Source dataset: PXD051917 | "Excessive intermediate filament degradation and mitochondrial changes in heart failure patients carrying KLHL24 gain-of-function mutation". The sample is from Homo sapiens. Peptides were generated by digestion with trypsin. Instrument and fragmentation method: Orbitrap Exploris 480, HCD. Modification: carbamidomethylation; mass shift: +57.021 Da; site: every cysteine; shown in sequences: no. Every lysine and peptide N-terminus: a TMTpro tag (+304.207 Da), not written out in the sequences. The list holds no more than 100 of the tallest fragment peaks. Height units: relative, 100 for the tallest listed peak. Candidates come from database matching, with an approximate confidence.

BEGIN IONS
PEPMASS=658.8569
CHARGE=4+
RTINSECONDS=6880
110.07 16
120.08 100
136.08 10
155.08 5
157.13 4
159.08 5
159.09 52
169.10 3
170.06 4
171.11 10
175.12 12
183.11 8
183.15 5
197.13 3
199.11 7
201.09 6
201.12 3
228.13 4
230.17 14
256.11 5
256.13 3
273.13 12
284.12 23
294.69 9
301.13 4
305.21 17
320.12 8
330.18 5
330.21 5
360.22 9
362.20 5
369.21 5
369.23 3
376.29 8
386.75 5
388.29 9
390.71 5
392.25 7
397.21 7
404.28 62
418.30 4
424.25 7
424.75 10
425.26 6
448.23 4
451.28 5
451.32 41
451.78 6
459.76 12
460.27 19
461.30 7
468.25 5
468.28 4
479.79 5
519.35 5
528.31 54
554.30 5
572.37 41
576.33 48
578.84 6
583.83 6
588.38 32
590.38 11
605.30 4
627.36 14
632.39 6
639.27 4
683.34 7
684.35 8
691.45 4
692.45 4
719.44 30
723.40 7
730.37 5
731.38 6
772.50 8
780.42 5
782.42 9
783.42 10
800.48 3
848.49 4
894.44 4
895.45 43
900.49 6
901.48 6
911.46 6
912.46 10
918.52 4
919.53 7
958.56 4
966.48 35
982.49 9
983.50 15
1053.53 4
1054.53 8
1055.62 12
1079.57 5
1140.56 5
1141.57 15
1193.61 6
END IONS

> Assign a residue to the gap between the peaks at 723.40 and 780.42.
The distance between the peaks is 57.02, which fits the residue mass of glycine (G), 57.02.

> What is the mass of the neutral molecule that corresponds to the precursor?
2631.398 Da, found by subtracting 1.00728 from the m/z and multiplying the difference by 4.

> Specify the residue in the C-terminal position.
Lysine (K).

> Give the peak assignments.
120.08 [imm. F] | 404.28 [b1] | 528.31 [y7++] | 159.09 [imm. W] | 576.33 [b3] | 895.45 [b6] | 451.32 [y1] | 966.48 [b7] | 588.38 [y2] | 284.12 [int PGE] | 305.21 [intact tag] | 110.07 [imm. H] | 627.36 [y9++] | 273.13 [int NW-CO] | 1055.62 [y7] | 171.11 [int PT-CO] | 294.69 [y2++] | 376.29 [a1] | 320.12 [int GDF] | 772.50 [y4] | 461.30 [b2] | 723.40 [b4] | 199.11 [int PT] | 397.21 [int PGEI] | 1193.61 [b9] | 578.84 [y8++] | 155.08 [int PG] | 780.42 [b5] | 468.25 [int PGEIA] | 330.21 [y3++] | 386.75 [y4++] | 451.28 [y5++] | 1079.57 [b8] | 479.79 [y6++] | 228.13 [int IN] | 605.30 [int PGEIAH] | 301.13 [int NW] | 958.56 [y6] | 256.13 [int TPG]

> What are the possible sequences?
VGDFGDAINWPTPGEIAHK (confident)
Apparently also in the isolation window: VPAFLSAAEVEEHLR, charge 3, m/z 658.03; its peaks: 175.12 [y1] | 425.26 [y3] | 554.30 [y4] | 572.37 [b3] | 683.34 [y5] | 719.44 [b4] | 782.42 [y6] | 911.46 [y7] | 982.49 [y8] | 1053.53 [y9] | 1140.56 [y10]